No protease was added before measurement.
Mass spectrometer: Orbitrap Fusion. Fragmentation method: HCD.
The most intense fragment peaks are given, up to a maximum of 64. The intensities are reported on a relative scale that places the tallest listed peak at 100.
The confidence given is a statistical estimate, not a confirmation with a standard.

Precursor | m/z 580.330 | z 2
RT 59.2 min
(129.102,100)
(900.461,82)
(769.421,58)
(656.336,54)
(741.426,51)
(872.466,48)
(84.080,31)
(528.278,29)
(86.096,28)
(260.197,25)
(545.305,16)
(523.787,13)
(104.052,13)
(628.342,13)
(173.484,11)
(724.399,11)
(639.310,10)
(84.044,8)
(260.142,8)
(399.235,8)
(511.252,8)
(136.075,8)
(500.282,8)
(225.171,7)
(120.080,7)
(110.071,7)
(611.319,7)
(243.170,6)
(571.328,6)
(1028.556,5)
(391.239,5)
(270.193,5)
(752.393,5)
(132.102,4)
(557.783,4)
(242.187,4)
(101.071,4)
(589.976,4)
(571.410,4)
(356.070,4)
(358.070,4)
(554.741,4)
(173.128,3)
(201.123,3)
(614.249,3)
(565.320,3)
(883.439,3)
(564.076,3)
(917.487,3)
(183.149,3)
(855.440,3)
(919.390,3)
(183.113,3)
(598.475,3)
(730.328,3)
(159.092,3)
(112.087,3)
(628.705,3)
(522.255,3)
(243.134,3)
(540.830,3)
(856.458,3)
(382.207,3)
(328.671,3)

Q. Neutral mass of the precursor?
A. Multiplying (m/z − 1.00728) by 2 gives a neutral mass of 1158.645 Da.

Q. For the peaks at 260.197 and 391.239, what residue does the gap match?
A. The match is methionine (M): gap 131.042, residue mass 131.040.

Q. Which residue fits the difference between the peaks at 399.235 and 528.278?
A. The gap amounts to 129.043; the matching residue is glutamate (E) at residue mass 129.043.

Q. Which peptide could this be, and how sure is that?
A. RLEEQLMKL
Assignment confidence: 98%

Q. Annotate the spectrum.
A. 132.102 = y1 +L | 260.197 = y2 +K | 391.239 = y3 +M | 270.193 = b2 +RL | 399.235 = b3 +E | 528.278 = b4 +E | 656.336 = b5 +Q | 328.671 = b5(2+) | 769.421 = b6 +L | 900.461 = b7 +M | 1028.556 = b8 +K | 242.187 = y2-18 | 243.170 = y2-17 | 382.207 = b3-17 | 511.252 = b4-17 | 639.310 = b5-17 | 752.393 = b6-17 | 883.439 = b7-17 | 500.282 = a4 | 628.342 = a5 | 741.426 = a6 | 872.466 = a7 | 571.328 = parent-18(2+) | 243.134 = int. LE | 260.142 = int. MK | 84.044 = E-18 immonium | 84.080 = K-17 immonium | 86.096 = L/I immonium | 101.071 = Q immonium | 104.052 = M immonium | 112.087 = R-17 immonium